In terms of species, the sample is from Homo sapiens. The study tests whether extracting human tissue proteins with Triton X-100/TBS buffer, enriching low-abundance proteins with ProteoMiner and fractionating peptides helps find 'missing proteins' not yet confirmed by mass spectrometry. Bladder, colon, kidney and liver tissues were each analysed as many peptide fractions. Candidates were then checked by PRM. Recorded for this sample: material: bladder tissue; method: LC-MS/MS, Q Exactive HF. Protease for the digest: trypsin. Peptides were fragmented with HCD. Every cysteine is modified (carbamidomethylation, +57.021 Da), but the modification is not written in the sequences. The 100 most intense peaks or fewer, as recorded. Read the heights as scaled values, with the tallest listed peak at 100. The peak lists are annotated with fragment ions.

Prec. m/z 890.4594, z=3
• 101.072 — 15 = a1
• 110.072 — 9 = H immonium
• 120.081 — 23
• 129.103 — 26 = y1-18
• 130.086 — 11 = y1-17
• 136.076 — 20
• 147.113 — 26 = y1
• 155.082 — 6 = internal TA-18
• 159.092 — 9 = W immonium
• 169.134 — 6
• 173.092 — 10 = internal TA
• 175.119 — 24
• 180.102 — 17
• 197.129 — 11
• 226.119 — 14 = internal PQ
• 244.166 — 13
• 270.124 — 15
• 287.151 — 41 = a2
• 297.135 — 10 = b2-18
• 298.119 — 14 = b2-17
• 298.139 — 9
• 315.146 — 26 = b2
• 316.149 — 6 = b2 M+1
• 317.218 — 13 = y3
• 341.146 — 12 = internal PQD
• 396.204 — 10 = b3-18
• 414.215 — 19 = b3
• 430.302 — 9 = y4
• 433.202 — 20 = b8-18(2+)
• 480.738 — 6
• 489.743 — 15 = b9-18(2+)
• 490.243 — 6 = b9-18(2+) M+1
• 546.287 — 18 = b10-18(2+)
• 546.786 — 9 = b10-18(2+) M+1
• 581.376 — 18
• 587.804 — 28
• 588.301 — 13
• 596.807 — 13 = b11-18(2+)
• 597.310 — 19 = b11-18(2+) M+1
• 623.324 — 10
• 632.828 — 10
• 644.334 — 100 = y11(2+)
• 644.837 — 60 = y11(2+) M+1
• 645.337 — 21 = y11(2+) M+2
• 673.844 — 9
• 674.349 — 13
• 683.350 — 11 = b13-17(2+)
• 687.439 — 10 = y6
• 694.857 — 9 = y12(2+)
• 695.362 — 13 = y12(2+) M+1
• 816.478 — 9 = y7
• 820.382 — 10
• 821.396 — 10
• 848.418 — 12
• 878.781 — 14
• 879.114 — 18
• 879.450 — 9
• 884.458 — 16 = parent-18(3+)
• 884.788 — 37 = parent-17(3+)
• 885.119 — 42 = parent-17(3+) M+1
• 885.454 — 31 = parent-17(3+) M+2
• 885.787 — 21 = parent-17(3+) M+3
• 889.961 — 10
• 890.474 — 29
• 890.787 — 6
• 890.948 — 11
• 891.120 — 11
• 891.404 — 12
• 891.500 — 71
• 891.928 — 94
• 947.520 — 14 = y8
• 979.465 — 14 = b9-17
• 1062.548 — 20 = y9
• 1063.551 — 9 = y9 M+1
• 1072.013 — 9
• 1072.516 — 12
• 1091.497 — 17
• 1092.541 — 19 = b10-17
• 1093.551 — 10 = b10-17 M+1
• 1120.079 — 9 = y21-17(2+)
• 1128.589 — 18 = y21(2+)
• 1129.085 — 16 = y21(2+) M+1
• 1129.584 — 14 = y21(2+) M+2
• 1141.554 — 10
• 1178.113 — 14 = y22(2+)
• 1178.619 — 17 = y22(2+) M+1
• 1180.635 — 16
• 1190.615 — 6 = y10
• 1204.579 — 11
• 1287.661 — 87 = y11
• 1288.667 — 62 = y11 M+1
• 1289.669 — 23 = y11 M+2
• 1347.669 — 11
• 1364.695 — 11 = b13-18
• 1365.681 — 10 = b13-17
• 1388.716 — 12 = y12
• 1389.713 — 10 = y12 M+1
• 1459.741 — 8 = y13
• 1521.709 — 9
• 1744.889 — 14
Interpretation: QWVSSGHTLLTATPQDMEKELGIK
Assignment confidence: 0.99
Other candidates: none
Molecular formula: C117H189N31O38S
Theoretical neutral mass: 2668.3531 Da
Observed mass: 2668.356 Da
Order not shown by the fragments: Q1-W2, S4-T11, K19-E20, G22-I23